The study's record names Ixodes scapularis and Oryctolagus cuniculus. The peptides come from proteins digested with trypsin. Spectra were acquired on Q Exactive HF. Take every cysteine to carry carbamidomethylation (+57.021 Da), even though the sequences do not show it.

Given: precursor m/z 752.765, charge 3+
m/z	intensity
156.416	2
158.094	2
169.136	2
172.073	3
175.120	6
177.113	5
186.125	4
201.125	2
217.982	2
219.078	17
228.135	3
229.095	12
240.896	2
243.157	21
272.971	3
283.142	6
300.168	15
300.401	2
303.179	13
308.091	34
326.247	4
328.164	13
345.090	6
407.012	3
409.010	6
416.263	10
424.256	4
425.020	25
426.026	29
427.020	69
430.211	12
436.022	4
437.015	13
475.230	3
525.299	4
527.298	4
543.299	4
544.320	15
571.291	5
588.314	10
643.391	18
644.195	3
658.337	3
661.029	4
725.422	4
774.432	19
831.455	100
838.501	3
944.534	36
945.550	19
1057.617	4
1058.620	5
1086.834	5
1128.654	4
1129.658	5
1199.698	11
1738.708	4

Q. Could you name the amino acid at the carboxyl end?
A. Arginine (R)

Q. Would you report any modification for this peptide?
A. Nope.

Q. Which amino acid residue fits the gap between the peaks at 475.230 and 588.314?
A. The observed gap, 113.084, agrees with the residue mass of leucine or isoleucine (L/I), 113.084.

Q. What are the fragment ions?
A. 831.455 -> y8, 944.534 -> y9, 774.432 -> y7, 643.391 -> y6, 544.320 -> y5, 300.168 -> a4, 303.179 -> y3, 328.164 -> b4, 229.095 -> b3, 1199.698 -> y12, 588.314 -> b6, 416.263 -> y4, 175.120 -> y1, 1058.620 -> y10 isotope, 571.291 -> b6-17, 1129.658 -> y11 isotope, 1128.654 -> y11, 1057.617 -> y10, 527.298 -> y5-17, 475.230 -> b5, 228.135 -> int(VQ), 172.073 -> int(GN), 201.125 -> int(LS), 158.094 -> y1-17

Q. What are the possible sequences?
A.
1) GGNVFLSPVSVAAILGMVQLGAR, secure

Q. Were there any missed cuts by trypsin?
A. No missed sites.